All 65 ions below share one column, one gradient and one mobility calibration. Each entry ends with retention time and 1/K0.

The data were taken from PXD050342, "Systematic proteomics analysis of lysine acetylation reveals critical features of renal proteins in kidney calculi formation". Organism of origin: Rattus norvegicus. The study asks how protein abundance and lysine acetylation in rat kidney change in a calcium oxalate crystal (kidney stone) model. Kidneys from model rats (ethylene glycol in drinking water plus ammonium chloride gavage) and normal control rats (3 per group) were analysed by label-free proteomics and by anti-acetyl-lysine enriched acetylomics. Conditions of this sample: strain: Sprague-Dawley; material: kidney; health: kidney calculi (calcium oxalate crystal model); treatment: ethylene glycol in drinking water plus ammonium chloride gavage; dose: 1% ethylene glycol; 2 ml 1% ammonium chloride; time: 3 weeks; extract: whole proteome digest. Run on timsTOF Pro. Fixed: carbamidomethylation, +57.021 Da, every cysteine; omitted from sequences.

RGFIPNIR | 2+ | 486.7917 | 33.9 min | 0.879
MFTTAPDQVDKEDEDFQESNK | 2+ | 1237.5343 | 35.9 min | 1.292
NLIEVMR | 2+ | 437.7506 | 40.6 min | 0.815
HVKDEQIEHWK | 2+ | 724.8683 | 9.5 min | 1.018
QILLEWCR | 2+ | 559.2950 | 58.0 min | 0.904
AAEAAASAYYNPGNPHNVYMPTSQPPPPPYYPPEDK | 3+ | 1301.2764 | 58.2 min | 1.196
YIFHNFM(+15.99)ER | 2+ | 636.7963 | 32.2 min | 0.973
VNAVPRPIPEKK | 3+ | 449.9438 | 11.9 min | 0.771
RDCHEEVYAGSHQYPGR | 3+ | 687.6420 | 9.6 min | 0.975
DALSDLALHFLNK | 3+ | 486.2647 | 80.2 min | 0.818
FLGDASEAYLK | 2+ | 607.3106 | 46.3 min | 0.934
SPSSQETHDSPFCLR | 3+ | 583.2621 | 29.7 min | 0.871
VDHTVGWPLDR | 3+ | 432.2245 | 40.2 min | 0.775
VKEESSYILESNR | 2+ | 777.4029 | 22.3 min | 1.082
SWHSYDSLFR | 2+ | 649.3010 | 46.2 min | 0.976
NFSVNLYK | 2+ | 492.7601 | 41.8 min | 0.864
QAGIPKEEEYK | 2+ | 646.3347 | 12.0 min | 0.999
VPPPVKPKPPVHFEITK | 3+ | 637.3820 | 32.6 min | 0.898
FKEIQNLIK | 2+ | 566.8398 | 36.4 min | 0.947
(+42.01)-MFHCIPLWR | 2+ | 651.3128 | 79.6 min | 0.986
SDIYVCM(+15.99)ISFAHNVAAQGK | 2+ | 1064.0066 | 52.1 min | 1.295
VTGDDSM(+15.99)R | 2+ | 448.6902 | 5.8 min | 0.787
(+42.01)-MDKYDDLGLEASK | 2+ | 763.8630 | 50.1 min | 1.057
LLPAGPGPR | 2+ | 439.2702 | 22.8 min | 0.792
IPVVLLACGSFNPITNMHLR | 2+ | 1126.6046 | 79.6 min | 1.353
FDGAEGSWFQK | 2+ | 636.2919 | 46.0 min | 0.934
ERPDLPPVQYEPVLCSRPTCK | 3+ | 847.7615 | 47.6 min | 1.053
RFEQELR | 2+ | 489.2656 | 11.2 min | 0.869
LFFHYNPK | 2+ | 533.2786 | 35.4 min | 0.922
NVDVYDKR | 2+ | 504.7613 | 9.3 min | 0.881
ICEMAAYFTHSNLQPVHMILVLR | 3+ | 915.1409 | 78.8 min | 1.112
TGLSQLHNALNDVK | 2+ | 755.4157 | 40.3 min | 1.129
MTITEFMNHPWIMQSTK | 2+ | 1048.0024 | 78.0 min | 1.265
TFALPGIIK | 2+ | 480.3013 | 67.0 min | 0.823
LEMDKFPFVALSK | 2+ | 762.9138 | 73.0 min | 1.050
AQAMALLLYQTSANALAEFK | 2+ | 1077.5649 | 82.3 min | 1.262
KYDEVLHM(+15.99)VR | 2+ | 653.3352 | 17.0 min | 0.995
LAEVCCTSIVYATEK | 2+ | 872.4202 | 44.5 min | 1.113
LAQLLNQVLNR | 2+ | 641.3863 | 63.7 min | 0.960
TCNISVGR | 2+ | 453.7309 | 12.3 min | 0.801
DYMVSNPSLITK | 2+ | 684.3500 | 46.9 min | 0.990
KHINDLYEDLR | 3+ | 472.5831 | 27.6 min | 0.758
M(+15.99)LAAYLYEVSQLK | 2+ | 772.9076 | 73.3 min | 1.060
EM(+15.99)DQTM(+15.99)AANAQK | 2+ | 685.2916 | 7.4 min | 0.954
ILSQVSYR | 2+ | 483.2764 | 23.3 min | 0.839
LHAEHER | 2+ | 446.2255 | 4.0 min | 0.819
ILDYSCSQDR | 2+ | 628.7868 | 20.1 min | 0.951
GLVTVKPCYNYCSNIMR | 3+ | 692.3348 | 47.4 min | 0.890
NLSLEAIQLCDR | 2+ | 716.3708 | 60.5 min | 0.996
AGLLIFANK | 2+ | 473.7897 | 60.3 min | 0.835
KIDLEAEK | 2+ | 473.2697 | 12.7 min | 0.874
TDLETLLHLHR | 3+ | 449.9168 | 57.0 min | 0.762
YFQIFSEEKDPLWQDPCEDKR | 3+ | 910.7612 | 66.0 min | 1.068
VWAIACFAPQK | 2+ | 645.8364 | 64.7 min | 0.973
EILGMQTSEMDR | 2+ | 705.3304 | 41.1 min | 0.992
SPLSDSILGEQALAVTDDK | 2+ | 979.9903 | 70.3 min | 1.188
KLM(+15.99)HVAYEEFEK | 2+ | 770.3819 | 20.8 min | 1.048
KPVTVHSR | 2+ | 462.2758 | 5.0 min | 0.815
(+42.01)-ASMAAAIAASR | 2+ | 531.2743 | 58.5 min | 0.922
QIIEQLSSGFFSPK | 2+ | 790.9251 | 73.8 min | 1.067
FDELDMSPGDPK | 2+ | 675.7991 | 39.4 min | 0.978
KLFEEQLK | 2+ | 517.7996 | 23.2 min | 0.898
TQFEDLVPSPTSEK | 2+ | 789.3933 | 50.7 min | 1.059
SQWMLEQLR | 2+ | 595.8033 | 56.2 min | 0.929
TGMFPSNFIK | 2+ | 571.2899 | 61.1 min | 0.915